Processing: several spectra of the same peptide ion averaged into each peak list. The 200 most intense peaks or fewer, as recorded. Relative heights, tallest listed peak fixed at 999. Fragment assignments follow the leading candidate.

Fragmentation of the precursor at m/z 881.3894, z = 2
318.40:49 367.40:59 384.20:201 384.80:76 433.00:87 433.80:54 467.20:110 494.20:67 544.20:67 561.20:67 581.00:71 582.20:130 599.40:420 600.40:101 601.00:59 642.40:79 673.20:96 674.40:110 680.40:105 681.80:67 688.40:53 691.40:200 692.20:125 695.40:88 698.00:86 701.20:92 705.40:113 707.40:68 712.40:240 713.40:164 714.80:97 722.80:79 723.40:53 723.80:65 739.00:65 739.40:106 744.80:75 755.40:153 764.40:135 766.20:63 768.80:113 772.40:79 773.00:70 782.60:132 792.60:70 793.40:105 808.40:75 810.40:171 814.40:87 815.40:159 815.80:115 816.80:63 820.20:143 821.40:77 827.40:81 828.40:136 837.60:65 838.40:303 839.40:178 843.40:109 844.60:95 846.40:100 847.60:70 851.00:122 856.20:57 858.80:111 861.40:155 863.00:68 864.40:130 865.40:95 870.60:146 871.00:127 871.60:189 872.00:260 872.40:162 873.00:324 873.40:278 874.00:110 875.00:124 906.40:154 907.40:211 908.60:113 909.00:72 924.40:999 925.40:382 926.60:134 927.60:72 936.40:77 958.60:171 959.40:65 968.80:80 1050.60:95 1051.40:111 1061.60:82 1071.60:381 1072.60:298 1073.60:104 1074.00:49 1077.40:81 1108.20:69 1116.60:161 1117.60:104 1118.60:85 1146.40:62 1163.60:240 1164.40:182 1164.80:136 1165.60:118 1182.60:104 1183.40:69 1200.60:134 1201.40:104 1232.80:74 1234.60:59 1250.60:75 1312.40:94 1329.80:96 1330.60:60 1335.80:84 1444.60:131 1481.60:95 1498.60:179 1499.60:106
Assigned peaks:
mz,ion
924.40,y8
599.40,y5
925.40,y8 13C
1071.60,y9
838.40,b7
1072.60,y9 13C
712.40,y6
1163.60,b10
384.20,y3
691.40,b6
1164.40,b10 13C
839.40,b7 13C
810.40,y7-NH3 or a7
1200.60,y10
1444.60,y12
1182.60,y10-H2O
1201.40,y10 13C
600.40,y5 13C
1050.60,b9
695.40,y6-NH3
827.40,y7
772.40,y13++
1250.60,b11
1183.40,y10-H2O 13C
494.20,y4-H2O
601.00,y10++
Likeliest peptide: FAVDEEFPDLSQHNN
Match confidence: 0.99
Modifications: none; Elemental formula: C77H108N20O28; Explained intensity: 35%; Cleavages seen: 10 of 14; Order taken from the database: F1-A2, D4-E5, H13-N15

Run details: This sample is of Danio rerio origin. How were the ions fragmented? By CID. Fragment m/z values are accurate only to about 0.5.